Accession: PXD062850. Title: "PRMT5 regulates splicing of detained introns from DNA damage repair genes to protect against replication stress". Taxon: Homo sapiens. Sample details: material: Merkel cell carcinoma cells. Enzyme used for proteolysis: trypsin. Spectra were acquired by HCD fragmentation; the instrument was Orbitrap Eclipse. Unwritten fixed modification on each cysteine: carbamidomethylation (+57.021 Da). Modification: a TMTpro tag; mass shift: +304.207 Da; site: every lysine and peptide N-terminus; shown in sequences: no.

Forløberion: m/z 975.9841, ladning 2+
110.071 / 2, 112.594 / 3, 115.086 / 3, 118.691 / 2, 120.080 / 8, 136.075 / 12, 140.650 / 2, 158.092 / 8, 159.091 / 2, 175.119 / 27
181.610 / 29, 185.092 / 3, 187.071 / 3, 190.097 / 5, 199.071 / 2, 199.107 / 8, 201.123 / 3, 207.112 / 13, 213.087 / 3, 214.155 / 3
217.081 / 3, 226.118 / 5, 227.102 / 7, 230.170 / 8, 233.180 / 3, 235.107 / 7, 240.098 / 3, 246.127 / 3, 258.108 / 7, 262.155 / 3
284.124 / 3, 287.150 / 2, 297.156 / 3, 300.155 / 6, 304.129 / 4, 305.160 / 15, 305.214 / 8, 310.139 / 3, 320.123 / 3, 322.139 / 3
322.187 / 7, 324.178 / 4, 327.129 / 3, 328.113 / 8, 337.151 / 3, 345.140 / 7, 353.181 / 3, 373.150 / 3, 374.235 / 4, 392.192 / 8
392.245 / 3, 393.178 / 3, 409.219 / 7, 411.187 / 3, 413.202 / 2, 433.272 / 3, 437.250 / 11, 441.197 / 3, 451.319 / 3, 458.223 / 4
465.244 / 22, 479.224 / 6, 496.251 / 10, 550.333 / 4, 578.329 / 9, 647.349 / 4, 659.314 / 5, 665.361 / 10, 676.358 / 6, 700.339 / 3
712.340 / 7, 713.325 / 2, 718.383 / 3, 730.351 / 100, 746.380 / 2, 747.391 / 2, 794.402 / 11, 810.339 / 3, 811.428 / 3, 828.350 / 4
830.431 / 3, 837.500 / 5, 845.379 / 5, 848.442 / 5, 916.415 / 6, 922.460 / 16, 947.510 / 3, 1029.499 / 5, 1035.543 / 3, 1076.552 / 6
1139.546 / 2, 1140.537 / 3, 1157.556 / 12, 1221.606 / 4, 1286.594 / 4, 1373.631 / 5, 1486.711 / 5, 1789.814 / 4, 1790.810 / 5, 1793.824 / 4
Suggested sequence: CLSEQIADAYSSFR
ID confidence: very high, 99%
Mods: only the fixed ones | Monoisotopic mass: 1949.9478 Da | Precursor error: +3.0 ppm | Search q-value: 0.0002 | Taxon: Homo sapiens | Residues the ladder does not order: none
Peak annotations: y1 (175.119), y2 (322.187), y3 (409.219), y4 (496.251), y5 (659.314), y6 (730.351), y7 (845.379), y8 (916.415), y9 (1029.499), y10 (1157.556), y11 (1286.594), y12 (1373.631), y13 (1486.711), b1 (465.244), b2 (578.329), b3 (665.361), b4 (794.402), b5 (922.460), b6 (1035.543), b8 (1221.606), y1-NH3 (158.092), y2-NH3 (305.160), y3-NH3 (392.192), y4-NH3 (479.224), y6-H2O (712.340), y6-NH3 (713.325), y7-NH3 (828.350), y10-H2O (1139.546), y10-NH3 (1140.537), b3-H2O (647.349), a1 (437.250), a2 (550.333), int AD (187.071), int SE-H2O (199.071), int LS (201.123), int AY-CO (207.112), int SE (217.081), int AY (235.107), int EQ-H2O (240.098), int EQ (258.108), int IAD (300.155), int AYS-H2O (304.129), int AYS (322.139), int SEQ-H2O (327.129), int SEQ (345.140), int LSEQ (458.223), immonium F (120.080), immonium Y (136.075), whole tag (305.214)